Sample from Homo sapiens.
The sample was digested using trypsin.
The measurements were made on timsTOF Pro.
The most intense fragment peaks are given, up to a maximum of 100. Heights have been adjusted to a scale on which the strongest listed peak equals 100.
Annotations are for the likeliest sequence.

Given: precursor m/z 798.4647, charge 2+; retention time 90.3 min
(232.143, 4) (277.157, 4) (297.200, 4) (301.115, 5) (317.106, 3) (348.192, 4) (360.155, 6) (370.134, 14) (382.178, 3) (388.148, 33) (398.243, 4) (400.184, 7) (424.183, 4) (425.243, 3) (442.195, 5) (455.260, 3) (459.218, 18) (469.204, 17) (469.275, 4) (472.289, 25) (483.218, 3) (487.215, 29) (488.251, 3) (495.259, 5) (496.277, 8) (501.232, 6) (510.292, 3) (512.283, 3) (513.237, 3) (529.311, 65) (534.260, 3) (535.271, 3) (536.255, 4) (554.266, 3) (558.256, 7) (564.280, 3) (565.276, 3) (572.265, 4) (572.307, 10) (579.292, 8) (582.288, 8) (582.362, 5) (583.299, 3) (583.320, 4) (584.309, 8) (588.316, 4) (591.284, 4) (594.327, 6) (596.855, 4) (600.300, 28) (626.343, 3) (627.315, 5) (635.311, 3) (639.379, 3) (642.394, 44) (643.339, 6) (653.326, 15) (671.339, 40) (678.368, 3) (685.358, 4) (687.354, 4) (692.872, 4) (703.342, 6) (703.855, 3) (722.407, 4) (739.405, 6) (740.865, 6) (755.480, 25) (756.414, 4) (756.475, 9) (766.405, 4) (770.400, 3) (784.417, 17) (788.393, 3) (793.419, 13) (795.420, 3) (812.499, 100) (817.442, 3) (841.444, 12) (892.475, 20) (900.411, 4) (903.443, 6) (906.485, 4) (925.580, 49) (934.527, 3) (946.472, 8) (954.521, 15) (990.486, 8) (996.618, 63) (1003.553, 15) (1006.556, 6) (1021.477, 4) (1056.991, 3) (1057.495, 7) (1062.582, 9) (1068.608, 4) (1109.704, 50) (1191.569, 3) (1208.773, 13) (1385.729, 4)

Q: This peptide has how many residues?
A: Number of residues: 17.

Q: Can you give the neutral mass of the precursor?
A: 1594.915 Da, the result of (m/z minus 1.00728) times 2.

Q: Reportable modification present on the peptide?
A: No modifications to list.

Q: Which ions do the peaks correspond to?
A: y(4) at 472.289, y(5) +G at 529.311, y(6) +L at 642.394, y(7) +L at 755.480, y(8) +G at 812.499, y(9) +L at 925.580, y(10) +A at 996.618, y(11) +L at 1109.704, y(12) +V at 1208.773, b(4) at 317.106, b(5) +A at 388.148, b(6) +V at 487.215, b(7) +L at 600.300, b(8) +A at 671.339, b(9) +L at 784.417, b(10) +G at 841.444, b(11) +L at 954.521, y(4)-NH3 at 455.260, y(5)-NH3 at 512.283, y(8)-NH3++ at 398.243, b(5)-H2O at 370.134, b(6)-H2O at 469.204, b(7)-H2O at 582.288, b(8)-H2O at 653.326, b(9)-H2O at 766.405, a(5) at 360.155, a(6) at 459.218, a(7) at 572.307, a(8) at 643.339, int DGGA at 301.115

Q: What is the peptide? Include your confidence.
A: SDGGAVLALGLLGPVTR
Match confidence: near certain, 99%
Close rivals: none in contention